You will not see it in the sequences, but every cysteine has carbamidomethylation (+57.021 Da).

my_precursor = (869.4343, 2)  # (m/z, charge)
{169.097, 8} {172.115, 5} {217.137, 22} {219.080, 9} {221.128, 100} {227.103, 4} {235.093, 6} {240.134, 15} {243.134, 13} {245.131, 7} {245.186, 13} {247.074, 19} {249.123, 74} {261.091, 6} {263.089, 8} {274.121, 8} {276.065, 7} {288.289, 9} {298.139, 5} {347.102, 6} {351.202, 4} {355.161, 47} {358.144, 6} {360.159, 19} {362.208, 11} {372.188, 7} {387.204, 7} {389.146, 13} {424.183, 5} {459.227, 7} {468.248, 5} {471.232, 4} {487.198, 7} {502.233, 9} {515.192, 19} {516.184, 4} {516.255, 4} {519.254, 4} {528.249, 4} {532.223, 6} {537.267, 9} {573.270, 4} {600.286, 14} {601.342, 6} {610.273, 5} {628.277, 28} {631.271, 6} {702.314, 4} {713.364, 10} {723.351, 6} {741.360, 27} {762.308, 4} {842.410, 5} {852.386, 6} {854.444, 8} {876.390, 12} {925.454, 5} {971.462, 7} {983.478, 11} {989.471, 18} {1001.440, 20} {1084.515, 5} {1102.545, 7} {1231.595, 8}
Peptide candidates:
* TFLPAADCLLEMMIL (prob. 99%)
Modified residues: only the fixed ones
Explained intensity: 52%
Bonds covered: 8 of 14
Source protein: Elongation factor 2 (MMYC01_204380, A0A175W8E2)
Protein positions: 327-341
Termini: one end was not made by the enzyme
Order not fixed by the main ion series: T1-F2, P4-A6, D7-C8
Ions assigned:
221.128 → a_2
249.123 → b_2
355.161 → internal-PAAD
628.277 → internal-PAADCL
515.192 → internal-PAADC
989.471 → b_9
240.134 → internal-PAA
245.186 → y_2
389.146 → internal-DCL
876.390 → b_8
362.208 → b_3
502.233 → internal-DCLL
1231.595 → b_11
1102.545 → b_10
971.462 → b_9-H2O
387.204 → internal-CLL
347.102 → internal-ADC
601.342 → b_6

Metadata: The sample comes from Madurella mycetomatis. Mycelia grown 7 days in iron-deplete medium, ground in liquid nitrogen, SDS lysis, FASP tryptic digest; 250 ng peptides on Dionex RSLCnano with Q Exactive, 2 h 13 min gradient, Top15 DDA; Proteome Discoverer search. The sample: strain: MM55; material: mycelia; treatment: iron limitation; time: 7 days; medium: iron-deplete yeast nitrogen base with glucose and glutamine, pH 6.5; extract: SDS lysate, FASP tryptic digest. Digestion: trypsin. Fragmentation was carried out by HCD, with Q Exactive as the instrument.